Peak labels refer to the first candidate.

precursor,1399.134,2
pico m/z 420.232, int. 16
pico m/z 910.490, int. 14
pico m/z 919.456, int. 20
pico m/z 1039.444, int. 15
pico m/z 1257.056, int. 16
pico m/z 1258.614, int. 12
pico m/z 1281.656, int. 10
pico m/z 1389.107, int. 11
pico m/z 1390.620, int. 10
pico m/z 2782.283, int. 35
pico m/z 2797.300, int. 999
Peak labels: 420.232 y(3) +VC[Propionamide]K | 1039.444 y(8) | 1390.620 precursor-NH3 2+
Peptide matches:
- VWQIQSC[Propionamide]SALTGEGVQDGM[Oxidation]NWVC[Propionamide]K	60%
Neutral mass: 2796.253 Da

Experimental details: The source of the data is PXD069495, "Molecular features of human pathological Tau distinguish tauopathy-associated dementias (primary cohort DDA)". The sample was sourced from Homo sapiens. Sample details: material: cerebral cortex; clinical group: chronic traumatic encephalopathy; extract: sarkosyl-insoluble fraction. Digestion: trypsin. Measured on timsTOF Pro.